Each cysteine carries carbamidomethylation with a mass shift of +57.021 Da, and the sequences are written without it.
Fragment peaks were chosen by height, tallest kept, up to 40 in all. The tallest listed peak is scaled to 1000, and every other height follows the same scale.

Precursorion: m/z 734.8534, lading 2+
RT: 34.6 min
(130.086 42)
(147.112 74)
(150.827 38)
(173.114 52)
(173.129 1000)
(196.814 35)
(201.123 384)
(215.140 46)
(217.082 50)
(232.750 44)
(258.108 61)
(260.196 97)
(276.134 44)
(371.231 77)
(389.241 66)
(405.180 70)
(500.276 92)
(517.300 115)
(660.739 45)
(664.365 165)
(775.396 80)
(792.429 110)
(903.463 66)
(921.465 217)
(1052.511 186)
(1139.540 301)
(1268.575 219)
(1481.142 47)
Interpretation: SLESMEQFQELK - near certain
Formula: C63H101N15O23S | Theoretical neutral mass: 1467.6915 Da | Share of listed intensity explained: 92% | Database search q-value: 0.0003 | Measured neutral mass: 1467.692 Da
Labelled peaks: y1-NH3 = 130.086 | y1 = 147.112 | a2 = 173.129 | b2 = 201.123 | internal ES = 217.082 | internal EQ = 258.108 | y2 = 260.196 | internal QF = 276.134 | y3-H2O = 371.231 | y3 = 389.241 | internal EQF = 405.180 | y4-NH3 = 500.276 | y4 = 517.300 | y5 = 664.365 | y6-NH3 = 775.396 | y6 = 792.429 | y7-H2O = 903.463 | y7 = 921.465 | y8 = 1052.511 | y9 = 1139.540 | y10 = 1268.575

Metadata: Protease used: trypsin. Recorded with HCD fragmentation (instrument: Q Exactive HF).